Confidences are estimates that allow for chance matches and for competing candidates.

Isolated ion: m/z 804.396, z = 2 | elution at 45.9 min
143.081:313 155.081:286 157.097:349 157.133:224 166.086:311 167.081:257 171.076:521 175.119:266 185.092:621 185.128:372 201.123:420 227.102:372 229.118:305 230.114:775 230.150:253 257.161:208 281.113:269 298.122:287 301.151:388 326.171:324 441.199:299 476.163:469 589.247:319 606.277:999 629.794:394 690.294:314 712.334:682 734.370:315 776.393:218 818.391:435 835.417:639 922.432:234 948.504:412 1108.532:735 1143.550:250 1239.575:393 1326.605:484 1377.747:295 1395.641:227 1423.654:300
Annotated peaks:
166.086  y1 +F
281.113  y2 +D
606.277  y5 +PEV
734.370  y6 +K
835.417  y7 +T
948.504  y8 +I
1108.532  y9 +C(+57.02)
1239.575  y10 +M
1326.605  y11 +S
1423.654  y12 +P
712.334  y12++
185.128  b2 +IA
818.391  y7-NH3
157.133  a2
157.097  PS-CO internal
167.081  PS-H2O internal
185.092  PS internal
201.123  EV-CO internal
227.102  PE internal
229.118  EV internal
230.150  TK internal
326.171  PEV internal
441.199  PEVD internal
476.163  PSMC(+57.02) internal
589.247  PSMC(+57.02)I internal
690.294  PSMC(+57.02)IT internal
Top hit: IAPSMC(+57.02)ITKPEVDF (prob. 99%)
PTMs: carbamidomethylation on C6
Elemental formula: C71H114N16O22S2
Calculated mass: 1606.7735 Da
Explained intensity: 70%
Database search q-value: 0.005
Taxon: Homo sapiens
Measured neutral mass: 1606.777 Da
Cleavage: one end was not made by the enzyme
Order taken from the database: I1-A2, P10-V12

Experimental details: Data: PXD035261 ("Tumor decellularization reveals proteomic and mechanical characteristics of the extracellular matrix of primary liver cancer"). Taxonomy: Homo sapiens. The proteins underwent trypsin digestion. The measurements used Orbitrap Fusion Lumos as the mass spectrometer and HCD for fragmentation.